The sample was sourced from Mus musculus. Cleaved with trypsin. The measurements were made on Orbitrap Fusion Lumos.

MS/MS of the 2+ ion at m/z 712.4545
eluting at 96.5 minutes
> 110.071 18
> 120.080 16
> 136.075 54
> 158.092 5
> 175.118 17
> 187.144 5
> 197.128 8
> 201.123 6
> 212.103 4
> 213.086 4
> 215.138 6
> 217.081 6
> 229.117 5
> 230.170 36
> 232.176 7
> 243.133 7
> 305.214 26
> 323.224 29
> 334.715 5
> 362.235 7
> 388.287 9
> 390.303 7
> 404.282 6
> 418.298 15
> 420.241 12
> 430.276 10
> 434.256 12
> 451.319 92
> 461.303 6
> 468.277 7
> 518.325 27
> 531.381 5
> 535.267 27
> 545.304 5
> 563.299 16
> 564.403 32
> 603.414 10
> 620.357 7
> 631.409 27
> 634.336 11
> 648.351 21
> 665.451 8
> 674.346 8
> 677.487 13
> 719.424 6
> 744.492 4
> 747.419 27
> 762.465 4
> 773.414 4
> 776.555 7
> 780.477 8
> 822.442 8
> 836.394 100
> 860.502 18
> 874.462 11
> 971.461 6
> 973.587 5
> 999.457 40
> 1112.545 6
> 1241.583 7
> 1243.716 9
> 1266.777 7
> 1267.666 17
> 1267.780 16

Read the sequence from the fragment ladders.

Precursor at m/z 712.4545 and 2+, hence neutral mass 1422.894 Da.

In the y series, reading runs from the C-terminus and begins at water plus a proton (19.018):
y1 451.319: +432.301 = K(+304.21)
y2 564.403: +113.084 = L/I
y3 677.487: +113.084 = L/I
y4 776.555: +99.068 = V
Remainder from the last y ion to MH+: 647.35 = unidentified residues

For the b series, read from the N-terminus and start from a proton (1.007):
b1 420.241: +419.234 = D with the terminal +304.21
b2 535.267: +115.026 = D
b3 648.351: +113.084 = L/I
b4 747.419: +99.068 = V
b5 860.502: +113.083 = L/I
b6 973.587: +113.085 = L/I
From the last b ion to the whole peptide (MH+, less water): 432.30 = K(+304.21)

Peptide: [+304.2071]-DDLVLLK[+304.2071] | calculated mass: 1422.894 Da. The steps do not tell L from I, so the letters chosen there are not shown by the ladders.

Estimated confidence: very high
Assigned peaks:
m/z 305.214: intact tag
m/z 420.241: b_1
m/z 451.319: y_1
m/z 535.267: b_2
m/z 564.403: y_2
m/z 620.357: a_3
m/z 648.351: b_3
m/z 677.487: y_3
m/z 719.424: a_4
m/z 747.419: b_4
m/z 776.555: y_4
m/z 860.502: b_5
m/z 973.587: b_6